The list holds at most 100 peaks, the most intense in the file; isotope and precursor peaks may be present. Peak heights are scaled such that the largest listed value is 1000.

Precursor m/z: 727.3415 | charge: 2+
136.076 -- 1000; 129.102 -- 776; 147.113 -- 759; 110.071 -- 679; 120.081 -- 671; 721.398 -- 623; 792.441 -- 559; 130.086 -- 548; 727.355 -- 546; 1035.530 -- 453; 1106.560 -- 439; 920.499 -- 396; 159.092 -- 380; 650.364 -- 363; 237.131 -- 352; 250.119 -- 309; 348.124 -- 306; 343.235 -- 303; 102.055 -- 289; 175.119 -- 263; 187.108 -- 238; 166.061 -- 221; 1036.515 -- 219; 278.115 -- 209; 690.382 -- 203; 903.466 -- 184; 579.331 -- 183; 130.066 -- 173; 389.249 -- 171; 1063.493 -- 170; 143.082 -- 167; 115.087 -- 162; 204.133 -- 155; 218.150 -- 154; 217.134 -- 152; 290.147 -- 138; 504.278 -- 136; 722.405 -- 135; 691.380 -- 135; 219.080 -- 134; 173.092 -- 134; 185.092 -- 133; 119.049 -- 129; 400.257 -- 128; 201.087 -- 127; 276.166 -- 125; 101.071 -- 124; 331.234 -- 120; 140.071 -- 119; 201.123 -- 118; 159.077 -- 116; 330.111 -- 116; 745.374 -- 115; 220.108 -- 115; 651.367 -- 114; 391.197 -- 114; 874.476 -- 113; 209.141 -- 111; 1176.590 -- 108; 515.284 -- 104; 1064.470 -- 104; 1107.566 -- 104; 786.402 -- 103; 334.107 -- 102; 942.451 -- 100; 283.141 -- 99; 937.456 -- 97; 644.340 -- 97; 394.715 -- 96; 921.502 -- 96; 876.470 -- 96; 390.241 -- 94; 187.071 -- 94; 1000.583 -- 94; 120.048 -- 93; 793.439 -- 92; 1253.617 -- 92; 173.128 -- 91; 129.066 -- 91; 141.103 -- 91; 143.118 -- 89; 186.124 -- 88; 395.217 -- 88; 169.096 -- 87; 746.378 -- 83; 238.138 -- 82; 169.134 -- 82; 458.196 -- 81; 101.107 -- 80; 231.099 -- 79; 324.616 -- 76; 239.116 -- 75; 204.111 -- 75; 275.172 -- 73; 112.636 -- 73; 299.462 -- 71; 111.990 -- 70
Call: AEM(ox)ADQAAAW(kyn)LTR
P(correct): 90%
PTMs: oxidation on M3 and oxidation to kynurenine on W10
Formula: C60H96N18O22S
Monoisotopic mass: 1452.6667 Da
Precursor mass error: +1.2 ppm
Bonds covered: 11 of 12
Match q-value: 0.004
Taxon: Homo sapiens
Neutral mass: 1452.668 Da
Residues the ladder does not order: A1-E2
Ion assignments: 175.119: y1 | 276.166: y2 | 389.249: y3 | 579.331: y4 | 650.364: y5 | 721.398: y6 | 792.441: y7 | 920.499: y8 | 1035.530: y9 | 1106.560: y10 | 1253.617: y11 | 201.087: b2 | 348.124: b3 | 903.466: y8-17 | 330.111: b3-18 | 173.092: a2 | 334.107: int(M(ox)AD) | 101.071: imm Q | 102.055: imm E | 159.092: imm W | 651.367: y5 13C | 722.405: y6 13C | 793.439: y7 13C | 921.502: y8 13C | 1107.566: y10 13C

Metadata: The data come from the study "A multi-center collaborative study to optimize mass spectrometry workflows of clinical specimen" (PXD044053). The material is from Homo sapiens. Enzymatic digestion was performed using trypsin. Precursors were fragmented using HCD.